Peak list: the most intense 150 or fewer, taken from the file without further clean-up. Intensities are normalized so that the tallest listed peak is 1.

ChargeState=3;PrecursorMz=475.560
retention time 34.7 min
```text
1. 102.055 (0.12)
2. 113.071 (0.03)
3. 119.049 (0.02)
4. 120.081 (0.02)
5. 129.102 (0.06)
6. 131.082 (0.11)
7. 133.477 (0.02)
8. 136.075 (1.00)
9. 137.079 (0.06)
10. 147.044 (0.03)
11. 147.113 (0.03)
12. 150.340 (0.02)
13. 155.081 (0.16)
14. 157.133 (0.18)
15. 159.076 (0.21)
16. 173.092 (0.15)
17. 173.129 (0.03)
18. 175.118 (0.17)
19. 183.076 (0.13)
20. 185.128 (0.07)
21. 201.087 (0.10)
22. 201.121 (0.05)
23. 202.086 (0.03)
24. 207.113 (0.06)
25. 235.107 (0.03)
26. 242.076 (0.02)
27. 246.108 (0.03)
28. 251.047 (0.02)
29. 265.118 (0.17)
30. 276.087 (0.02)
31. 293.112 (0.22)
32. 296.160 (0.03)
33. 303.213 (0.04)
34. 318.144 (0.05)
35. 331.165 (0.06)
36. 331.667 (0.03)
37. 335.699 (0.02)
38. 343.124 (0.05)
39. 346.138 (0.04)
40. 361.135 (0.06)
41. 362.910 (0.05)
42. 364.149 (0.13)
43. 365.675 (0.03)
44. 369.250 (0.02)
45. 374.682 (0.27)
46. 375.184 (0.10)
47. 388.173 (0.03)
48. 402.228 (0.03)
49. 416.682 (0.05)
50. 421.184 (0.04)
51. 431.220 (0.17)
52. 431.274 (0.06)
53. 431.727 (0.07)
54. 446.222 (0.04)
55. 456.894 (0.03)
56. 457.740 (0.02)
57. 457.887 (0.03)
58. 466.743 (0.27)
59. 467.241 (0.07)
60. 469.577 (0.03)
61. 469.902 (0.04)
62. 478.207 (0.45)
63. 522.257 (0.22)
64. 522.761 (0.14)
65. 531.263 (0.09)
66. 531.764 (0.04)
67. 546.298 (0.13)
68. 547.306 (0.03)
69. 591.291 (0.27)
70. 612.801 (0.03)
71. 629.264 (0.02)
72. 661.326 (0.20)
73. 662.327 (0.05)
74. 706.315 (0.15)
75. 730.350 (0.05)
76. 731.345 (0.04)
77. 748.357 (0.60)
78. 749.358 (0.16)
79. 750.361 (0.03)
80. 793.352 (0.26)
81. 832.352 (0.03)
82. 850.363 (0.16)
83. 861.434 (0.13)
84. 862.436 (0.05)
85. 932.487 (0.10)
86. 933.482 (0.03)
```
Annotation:
136.075,immonium Y
748.357,y6+
466.743,y8++
374.682,y6++
293.112,int. YE
522.257,y9-H2O++
661.326,y5+
157.133,int. AL-CO
431.220,y7++
175.118,y1+
265.118,int. YE-CO
749.358,y6+ M+1
173.092,a2+
522.761,y9-H2O++ M+1
546.298,y4+
364.149,b3+
861.434,y7+
183.076,b2-H2O+
102.055,a1+
201.087,b2+
932.487,y8+
375.184,y6++ M+1
531.263,y9++
185.128,int. AL
467.241,y8++ M+1
331.165,y5++
207.113,int. AY-CO
431.274,y3+
137.079,immonium Y M+1
730.350,y6-H2O+
662.327,y5+ M+1
862.436,y7+ M+1
201.121,int. LS
346.138,b3-H2O+
531.764,y9++ M+1
303.213,y2+
750.361,y6+ M+2
235.107,int. AY
547.306,y4+ M+1
612.801,y10++
331.667,y5++ M+1
173.129,int. LS-CO
365.675,y6-H2O++
457.740,y8-H2O++
Interpretation: EAYEALSDDQKR (near certain, 99%)
Elemental formula: C59H93N17O24 | Backbone bonds with an ion: 10 of 11 | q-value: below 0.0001 | From protein: Chaperone protein DnaJ (dnaJ, A0ABM5LZD0) | Species: Bacillus atrophaeus | Observed mass: 1423.658 Da
Further peaks fit a co-eluting peptide: TGSDLGMDR, 2+, precursor 476.21. Ions: b2+ 159.076, b3+ 246.108, b4+ 361.135, y3+ 421.184, y4+ 478.207, y5+ 591.291, y6+ 706.315, y7+ 793.352

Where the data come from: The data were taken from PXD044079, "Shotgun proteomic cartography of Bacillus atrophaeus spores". This sample is of Bacillus atrophaeus ATCC 9372 origin. Protein cleavage by trypsin. Acquisition instrument: Q Exactive HF.